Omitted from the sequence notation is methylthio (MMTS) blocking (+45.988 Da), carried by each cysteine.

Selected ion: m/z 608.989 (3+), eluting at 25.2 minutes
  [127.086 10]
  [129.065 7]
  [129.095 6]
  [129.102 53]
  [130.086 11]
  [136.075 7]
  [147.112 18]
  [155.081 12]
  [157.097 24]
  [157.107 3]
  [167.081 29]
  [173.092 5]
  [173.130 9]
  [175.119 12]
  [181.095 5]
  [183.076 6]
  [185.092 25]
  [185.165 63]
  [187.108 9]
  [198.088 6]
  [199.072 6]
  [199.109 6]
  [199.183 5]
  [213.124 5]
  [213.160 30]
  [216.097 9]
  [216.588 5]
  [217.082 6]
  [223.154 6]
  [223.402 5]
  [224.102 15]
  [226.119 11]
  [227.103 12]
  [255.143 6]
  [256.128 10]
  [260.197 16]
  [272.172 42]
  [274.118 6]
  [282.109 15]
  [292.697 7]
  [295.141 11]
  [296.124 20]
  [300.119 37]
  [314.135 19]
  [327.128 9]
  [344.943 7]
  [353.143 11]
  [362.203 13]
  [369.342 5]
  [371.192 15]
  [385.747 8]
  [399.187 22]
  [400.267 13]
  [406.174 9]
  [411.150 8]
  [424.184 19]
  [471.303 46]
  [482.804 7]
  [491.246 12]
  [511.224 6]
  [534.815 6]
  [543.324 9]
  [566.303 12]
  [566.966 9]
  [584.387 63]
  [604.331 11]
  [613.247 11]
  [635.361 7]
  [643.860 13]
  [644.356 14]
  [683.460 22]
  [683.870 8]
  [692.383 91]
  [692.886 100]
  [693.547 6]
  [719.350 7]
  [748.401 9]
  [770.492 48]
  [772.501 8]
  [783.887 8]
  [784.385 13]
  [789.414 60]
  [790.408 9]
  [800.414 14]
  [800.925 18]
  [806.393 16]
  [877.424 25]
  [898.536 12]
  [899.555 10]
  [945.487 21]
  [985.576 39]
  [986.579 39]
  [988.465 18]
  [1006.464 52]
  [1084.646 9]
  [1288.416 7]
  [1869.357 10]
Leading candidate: AGPSEPSDVSQSVIAKPR, 0.99
Modifications: none
Calculated mass: 1823.9377 Da
Backbone bonds with an ion: 13 of 17
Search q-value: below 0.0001
Source protein: LOW QUALITY PROTEIN: twitchin-like (LOC103512392, A0A3Q0IZK0)
Order not fixed by the main ion series: A1-G2, S4-E5, S7-D8, S10-Q11
Assignments: b2 (129.065) | y1-H2O (157.107) | y1 (175.119) | b3 (226.119) | y2-NH3 (255.143) | y2 (272.172) | int PSD-H2O (282.109) | y5++ (292.697) | b4-H2O (295.141) | int PSE-H2O (296.124) | int PSD (300.119) | int PSE (314.135) | y7++ (385.747) | int PSDV (399.187) | y3 (400.267) | b5-H2O (424.184) | y4 (471.303) | y16+++ (566.303) | y5 (584.387) | int PSEPSD (613.247) | y12++ (643.860) | y12++ isotope (644.356) | y6 (683.460) | y13-NH3++ (683.870) | y13++ (692.383) | y13++ isotope (692.886) | y7 (770.492) | y15++ (800.414) | y9 (985.576) | y9 isotope (986.579) | y10 (1084.646)

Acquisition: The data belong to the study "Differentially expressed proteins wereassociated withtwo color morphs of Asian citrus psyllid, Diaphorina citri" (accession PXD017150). Species: Diaphorina citri. Whole psyllids cryoground, TCA/acetone precipitation, urea/TEAB resuspension, DTT reduction, MMTS alkylation, trypsin digestion, MCX SPE cleanup; LC-MS/MS on a Q Exactive. The digesting enzyme was trypsin. Mass spectrometer used: Q Exactive.